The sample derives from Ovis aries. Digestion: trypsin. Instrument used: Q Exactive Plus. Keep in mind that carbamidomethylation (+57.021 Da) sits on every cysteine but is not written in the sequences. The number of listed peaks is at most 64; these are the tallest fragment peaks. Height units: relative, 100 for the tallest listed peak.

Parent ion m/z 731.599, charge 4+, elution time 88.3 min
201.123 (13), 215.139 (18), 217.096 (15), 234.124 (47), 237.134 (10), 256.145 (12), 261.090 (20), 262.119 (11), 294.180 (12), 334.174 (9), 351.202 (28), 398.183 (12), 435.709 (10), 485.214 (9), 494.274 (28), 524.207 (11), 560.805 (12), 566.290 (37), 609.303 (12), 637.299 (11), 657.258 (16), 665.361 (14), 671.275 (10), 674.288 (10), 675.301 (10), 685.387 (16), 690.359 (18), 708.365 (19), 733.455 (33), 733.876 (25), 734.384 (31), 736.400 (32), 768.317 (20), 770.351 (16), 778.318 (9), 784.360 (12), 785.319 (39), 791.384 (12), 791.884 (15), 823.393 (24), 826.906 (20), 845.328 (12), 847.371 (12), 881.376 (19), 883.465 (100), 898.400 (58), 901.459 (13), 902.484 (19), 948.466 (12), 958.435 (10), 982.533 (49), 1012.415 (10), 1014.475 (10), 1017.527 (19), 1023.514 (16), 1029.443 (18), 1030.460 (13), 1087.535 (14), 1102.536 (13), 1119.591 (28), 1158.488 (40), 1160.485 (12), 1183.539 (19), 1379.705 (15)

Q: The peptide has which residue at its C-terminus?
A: K = lysine.

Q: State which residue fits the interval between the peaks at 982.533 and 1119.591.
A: The gap comes to 137.058. The residue that fits is histidine (H), residue mass 137.059.

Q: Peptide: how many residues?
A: It contains 25 residues.

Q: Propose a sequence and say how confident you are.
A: NFEEHQLMEIADSPYHVFAVSQGFK
Conf.: confident

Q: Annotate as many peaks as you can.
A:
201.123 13 unassigned
215.139 18 unassigned
217.096 15 unassigned
234.124 47 a2
237.134 10 internal HV
256.145 12 unassigned
261.090 20 internal ME
262.119 11 b2
294.180 12 y2
334.174 9 y3-NH3
351.202 28 y3
398.183 12 internal PYH
435.709 10 unassigned
485.214 9 internal SPYH
494.274 28 unassigned
524.207 11 internal EEHQ
560.805 12 unassigned
566.290 37 y5
609.303 12 unassigned
637.299 11 unassigned
657.258 16 b5
665.361 14 y6
671.275 10 unassigned
674.288 10 unassigned
675.301 10 unassigned
685.387 16 unassigned
690.359 18 y12^2
708.365 19 unassigned
733.455 33 unassigned
733.876 25 y13^2
734.384 31 y13^2 M+1
736.400 32 y7
768.317 20 unassigned
770.351 16 unassigned
778.318 9 unassigned
784.360 12 unassigned
785.319 39 b6
791.384 12 y14^2
791.884 15 y14^2 M+1
823.393 24 unassigned
826.906 20 y15^2
845.328 12 unassigned
847.371 12 unassigned
881.376 19 b7-NH3
883.465 100 y8
898.400 58 b7
901.459 13 unassigned
902.484 19 unassigned
948.466 12 unassigned
958.435 10 unassigned
982.533 49 y9
1012.415 10 b8-NH3
1014.475 10 unassigned
1017.527 19 unassigned
1023.514 16 unassigned
1029.443 18 b8
1030.460 13 unassigned
1087.535 14 unassigned
1102.536 13 unassigned
1119.591 28 y10
1158.488 40 b9
1160.485 12 unassigned
1183.539 19 unassigned
1379.705 15 y12

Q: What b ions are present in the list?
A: b2, b5, b6, b7, b8 and b9.

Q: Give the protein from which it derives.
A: Annexin (JEQ12_013049, A0A835ZK79), residues 225 to 249; the same sequence is also encoded elsewhere (other genes: 1).

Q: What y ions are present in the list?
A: y2, y3, y5, y6, y7, y8, y9, y10, y12, y13, y14 and y15.

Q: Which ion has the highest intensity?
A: m/z 883.465, ion y8, the last 8 residues (FAVSQGFK), charge 1+.